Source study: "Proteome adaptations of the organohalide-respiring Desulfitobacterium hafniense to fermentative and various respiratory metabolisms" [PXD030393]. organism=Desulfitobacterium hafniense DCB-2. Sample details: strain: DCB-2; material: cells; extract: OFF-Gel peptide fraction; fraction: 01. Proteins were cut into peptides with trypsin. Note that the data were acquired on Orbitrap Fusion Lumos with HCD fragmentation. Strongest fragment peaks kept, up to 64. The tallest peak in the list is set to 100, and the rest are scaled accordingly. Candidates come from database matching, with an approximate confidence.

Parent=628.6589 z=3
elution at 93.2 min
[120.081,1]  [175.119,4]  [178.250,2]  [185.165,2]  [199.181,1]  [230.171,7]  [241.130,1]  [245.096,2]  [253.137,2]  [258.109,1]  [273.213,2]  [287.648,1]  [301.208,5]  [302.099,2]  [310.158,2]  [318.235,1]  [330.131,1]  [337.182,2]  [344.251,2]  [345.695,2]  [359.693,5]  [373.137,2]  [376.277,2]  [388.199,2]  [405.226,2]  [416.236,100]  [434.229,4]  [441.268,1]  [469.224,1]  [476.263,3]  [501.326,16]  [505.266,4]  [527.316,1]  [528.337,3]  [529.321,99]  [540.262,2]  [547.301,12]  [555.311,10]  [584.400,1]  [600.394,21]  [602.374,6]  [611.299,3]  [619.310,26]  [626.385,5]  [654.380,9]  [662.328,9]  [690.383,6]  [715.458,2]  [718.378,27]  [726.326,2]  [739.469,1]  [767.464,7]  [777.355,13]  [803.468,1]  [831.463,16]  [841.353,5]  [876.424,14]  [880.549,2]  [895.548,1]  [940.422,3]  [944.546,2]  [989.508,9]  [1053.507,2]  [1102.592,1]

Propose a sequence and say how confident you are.
[TMT6plex]-M[Oxidation]GANVLIVDDAAFM[Oxidation]R
Confidence: 0.99

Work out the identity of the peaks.
* 120.081 = imm(F)
* 175.119 = y1
* 230.171 = tag ion
* 405.226 = y3-CH4SO
* 434.229 = b2
* 441.268 = b3-CH4SO
* 469.224 = y3
* 476.263 = y4-CH4SO
* 505.266 = b3
* 540.262 = y4
* 547.301 = y5-CH4SO
* 555.311 = b4-CH4SO
* 611.299 = y5
* 619.310 = b4
* 654.380 = b5-CH4SO
* 662.328 = y6-CH4SO
* 690.383 = a5
* 718.378 = b5
* 726.326 = y6
* 767.464 = b6-CH4SO
* 777.355 = y7-CH4SO
* 803.468 = a6
* 831.463 = b6
* 841.353 = y7
* 876.424 = y8-CH4SO
* 880.549 = b7-CH4SO
* 940.422 = y8
* 944.546 = b7
* 989.508 = y9-CH4SO
* 1053.507 = y9
* 1102.592 = y10-CH4SO

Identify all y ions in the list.
y1, y3, y4, y5, y6, y7, y8 and y9.

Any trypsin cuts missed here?
No.

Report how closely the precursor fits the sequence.
That is an error of +3.4 ppm, since the calculated m/z is 628.6567.